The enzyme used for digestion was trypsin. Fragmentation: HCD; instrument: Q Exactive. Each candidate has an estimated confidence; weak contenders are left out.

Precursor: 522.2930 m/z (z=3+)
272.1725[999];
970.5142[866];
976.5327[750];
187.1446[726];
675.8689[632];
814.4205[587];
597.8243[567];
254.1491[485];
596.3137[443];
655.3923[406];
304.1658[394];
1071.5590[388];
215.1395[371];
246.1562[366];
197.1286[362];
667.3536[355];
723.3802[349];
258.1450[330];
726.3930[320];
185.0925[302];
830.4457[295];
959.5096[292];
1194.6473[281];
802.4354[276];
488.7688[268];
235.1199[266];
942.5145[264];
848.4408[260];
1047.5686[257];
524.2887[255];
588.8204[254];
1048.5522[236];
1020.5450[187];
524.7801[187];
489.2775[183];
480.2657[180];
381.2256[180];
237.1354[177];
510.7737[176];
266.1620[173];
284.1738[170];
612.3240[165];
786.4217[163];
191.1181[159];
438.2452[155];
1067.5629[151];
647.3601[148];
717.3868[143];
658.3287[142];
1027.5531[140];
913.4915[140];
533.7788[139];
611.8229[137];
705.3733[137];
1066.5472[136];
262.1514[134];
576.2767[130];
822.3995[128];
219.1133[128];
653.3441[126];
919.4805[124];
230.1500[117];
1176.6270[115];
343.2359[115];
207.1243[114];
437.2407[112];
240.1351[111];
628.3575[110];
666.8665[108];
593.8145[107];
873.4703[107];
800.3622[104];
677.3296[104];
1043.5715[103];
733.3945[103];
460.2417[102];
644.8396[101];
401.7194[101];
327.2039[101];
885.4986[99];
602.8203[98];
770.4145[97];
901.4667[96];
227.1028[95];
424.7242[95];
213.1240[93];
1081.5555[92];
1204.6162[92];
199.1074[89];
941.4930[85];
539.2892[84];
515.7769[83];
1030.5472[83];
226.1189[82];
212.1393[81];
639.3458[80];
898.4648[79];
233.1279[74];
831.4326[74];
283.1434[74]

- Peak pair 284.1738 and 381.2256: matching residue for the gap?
  Gap: 97.0518 | Match: proline (P) | Residue mass: 97.0528

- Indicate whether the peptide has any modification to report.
  No, there is none to report.

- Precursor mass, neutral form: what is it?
  In daltons, 1563.857, from (m/z − 1.00728) × 3.

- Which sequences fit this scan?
  LTGVFAPRPSTGPHK
Estimated probability: 99%

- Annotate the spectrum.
  y2 +HK at 284.1738; y3 +P at 381.2256; y3²⁺ at 191.1181; y4 +G at 438.2452; y5 +T at 539.2892; y7 +PS at 723.3802; y9 +PR at 976.5327; y9²⁺ at 488.7688; y10 +A at 1047.5686; y10²⁺ at 524.2887; y11 +F at 1194.6473; y11²⁺ at 597.8243; y12²⁺ +V at 647.3601; y13²⁺ +G at 675.8689; y14²⁺ +T at 726.3930; b2 +LT at 215.1395; y2-H2O at 266.1620; y7-H2O at 705.3733; y9-NH3 at 959.5096; y9-NH3²⁺ at 480.2657; y10-NH3 at 1030.5472; y10-NH3²⁺ at 515.7769; y11-H2O at 1176.6270; y11-H2O²⁺ at 588.8204; y13-H2O²⁺ at 666.8665; y13-NH3²⁺ at 667.3536; y14-H2O²⁺ at 717.3868; b2-H2O at 197.1286; b3-H2O at 254.1491; a2 at 187.1446; internal TGV-H2O at 240.1351; internal TGV at 258.1450; internal GVF at 304.1658; internal PRPSTG at 596.3137

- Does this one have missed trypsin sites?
  None present.

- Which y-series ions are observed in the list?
  y2, y3, y4, y5, y7, y9, y10, y11, y12, y13 and y14.

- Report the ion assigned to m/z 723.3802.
  The identity of the m/z 723.3802 peak is y7: the last 7 residues (PSTGPHK), charge 1+.